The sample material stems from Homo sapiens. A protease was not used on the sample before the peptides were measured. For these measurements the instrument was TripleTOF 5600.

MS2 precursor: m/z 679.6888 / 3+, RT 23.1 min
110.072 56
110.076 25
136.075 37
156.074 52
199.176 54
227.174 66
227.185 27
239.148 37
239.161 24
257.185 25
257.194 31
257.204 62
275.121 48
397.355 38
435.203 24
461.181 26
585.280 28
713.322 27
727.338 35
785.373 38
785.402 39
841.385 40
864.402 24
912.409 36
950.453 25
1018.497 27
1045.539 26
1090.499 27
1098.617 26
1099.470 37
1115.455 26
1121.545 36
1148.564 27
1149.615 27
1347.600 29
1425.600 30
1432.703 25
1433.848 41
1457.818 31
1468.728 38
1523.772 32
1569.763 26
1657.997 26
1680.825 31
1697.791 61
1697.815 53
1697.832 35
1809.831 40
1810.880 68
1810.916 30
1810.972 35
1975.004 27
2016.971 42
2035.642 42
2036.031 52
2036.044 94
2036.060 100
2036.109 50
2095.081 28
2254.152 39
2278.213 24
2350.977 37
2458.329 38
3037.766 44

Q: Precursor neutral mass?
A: 2036.045 Da, which is the difference m/z − 1.00728 multiplied by 3.

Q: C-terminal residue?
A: H, that is, histidine.

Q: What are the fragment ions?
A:
156.074  y(1) +H
435.203  y(4) +AAH
713.322  y(6) +YD
841.385  y(7) +Q
912.409  y(8) +A
1468.728  y(13)
1569.763  y(14) +T
785.373  y(14)²⁺
1697.791  y(15) +Q
1810.880  y(16) +I
227.174  b(2) +LL
275.121  y(2)-H2O
1680.825  y(15)-NH3
199.176  a(2)
110.072  H immonium
136.075  Y immonium

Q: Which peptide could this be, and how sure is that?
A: {"LLIQTATRDLAQYDAAHH": "near certain, 99%"}

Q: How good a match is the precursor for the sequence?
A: The expected m/z is 679.6886, making the error +0.3 ppm.